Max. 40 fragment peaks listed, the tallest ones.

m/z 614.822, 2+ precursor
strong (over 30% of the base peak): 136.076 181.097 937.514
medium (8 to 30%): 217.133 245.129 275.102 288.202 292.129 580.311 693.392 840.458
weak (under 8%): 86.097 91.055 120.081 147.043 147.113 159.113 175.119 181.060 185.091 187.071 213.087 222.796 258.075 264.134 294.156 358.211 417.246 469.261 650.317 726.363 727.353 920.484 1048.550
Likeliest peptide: YQPFLYELR (very strong)
Neutral mass: 1227.629 Da | Order not fixed by the main ion series: Y1-Q2
Peak labels:
- 937.514: y_7
- 136.076: imm Y
- 693.392: y_5
- 292.129: b_2
- 275.102: b_2-NH3
- 217.133: internal PF-CO
- 840.458: y_6
- 288.202: y_2
- 245.129: internal PF
- 580.311: y_4
- 175.119: y_1
- 469.261: y_7++
- 358.211: internal PFL
- 86.097: imm L/I
- 120.081: imm F
- 264.134: a_2
- 650.317: internal PFLYE
- 417.246: y_3
- 1048.550: y_8-NH3
- 920.484: y_7-NH3

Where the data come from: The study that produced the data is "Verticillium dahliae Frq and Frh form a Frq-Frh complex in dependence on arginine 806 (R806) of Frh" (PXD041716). The biological source of the sample is Verticillium dahliae JR2. The study tests whether the clock proteins Frq and Frh of the plant pathogenic fungus Verticillium dahliae form a complex, and whether this depends on arginine 806 of Frh. GFP pull-downs from strains expressing Frh-GFP or Frh(R806H)-GFP were compared with a wild-type control carrying free GFP, in three biological replicates. Proteins were cut into peptides with trypsin. Measured on Q Exactive HF. The software merged each recognised isotope cluster into one peak at charge 1.